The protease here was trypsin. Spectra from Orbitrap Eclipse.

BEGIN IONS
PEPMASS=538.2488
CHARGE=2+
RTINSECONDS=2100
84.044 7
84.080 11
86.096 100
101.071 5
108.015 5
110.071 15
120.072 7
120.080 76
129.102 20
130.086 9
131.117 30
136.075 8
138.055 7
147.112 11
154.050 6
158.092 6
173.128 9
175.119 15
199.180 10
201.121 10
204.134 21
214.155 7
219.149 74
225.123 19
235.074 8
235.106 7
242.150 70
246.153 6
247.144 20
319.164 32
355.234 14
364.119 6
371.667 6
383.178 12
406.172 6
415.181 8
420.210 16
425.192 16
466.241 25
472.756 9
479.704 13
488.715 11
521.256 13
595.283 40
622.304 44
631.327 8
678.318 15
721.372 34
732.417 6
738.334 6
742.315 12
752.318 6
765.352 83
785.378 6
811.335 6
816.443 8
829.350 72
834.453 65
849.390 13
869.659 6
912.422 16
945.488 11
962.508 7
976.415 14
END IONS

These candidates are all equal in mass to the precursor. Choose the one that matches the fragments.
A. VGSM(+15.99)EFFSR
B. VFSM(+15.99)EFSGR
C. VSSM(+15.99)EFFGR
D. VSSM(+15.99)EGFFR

Candidate B. For the b and y ions, the match counts are 3 for A, 10 for B, 3 for C and 3 for D.

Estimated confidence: very strong, 99%
Ions assigned: imm. E-H2O = 84.044; imm. F = 120.080; y1-NH3 = 158.092; y1 = 175.119; a2 = 219.149; b2 = 247.144; internal SM(+15.99)E = 364.119; y6^2 = 371.667; y7-CH4SO^2 = 383.178; y7-H2O^2 = 406.172; y7^2 = 415.181; y4 = 466.241; y8-H2O^2 = 479.704; y8^2 = 488.715; y5 = 595.283; y6-CH4SO = 678.318; y6 = 742.315; y7-CH4SO = 765.352; y7-H2O = 811.335; y7 = 829.350; y8-CH4SO = 912.422; y8 = 976.415